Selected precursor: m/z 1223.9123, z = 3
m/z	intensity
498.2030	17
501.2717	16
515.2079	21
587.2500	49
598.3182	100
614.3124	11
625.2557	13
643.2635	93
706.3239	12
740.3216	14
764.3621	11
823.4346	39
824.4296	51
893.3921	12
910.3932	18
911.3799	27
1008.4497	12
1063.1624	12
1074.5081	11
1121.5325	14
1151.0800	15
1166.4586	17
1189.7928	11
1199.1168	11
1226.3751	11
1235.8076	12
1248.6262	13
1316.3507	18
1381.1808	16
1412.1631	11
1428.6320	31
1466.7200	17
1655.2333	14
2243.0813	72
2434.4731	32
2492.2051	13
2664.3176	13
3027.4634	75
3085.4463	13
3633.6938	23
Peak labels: y4 = 501.2717 | y5 +P = 598.3182 | y7 +PQ = 823.4346 | y21++ = 1121.5325 | y30 = 3027.4634 | b6 = 515.2079 | b8 +AG = 643.2635 | b9 +P = 740.3216 | b11 +P[+15.9949]G = 910.3932 | b17 = 1428.6320 | y24-NH3 = 2492.2051 | b8-H2O = 625.2557
First choice: TGDSGPAGPP[+15.9949]GPPGPP[+15.9949]GPPGPPSGGYDFSFLPQPPQEK, probability 15%; else TGDSGPAGPP[+15.9949]GPP[+15.9949]GPPGPPGPPSGGYDFSFLPQPPQEK, probability 15%
The peaks do not settle the modification site.

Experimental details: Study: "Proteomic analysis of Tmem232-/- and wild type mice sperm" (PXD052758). Organism: Mus musculus. Proteolysis was carried out with trypsin. Instrument used: timsTOF Pro. Charge deconvolution was applied to those fragments whose charge was readable.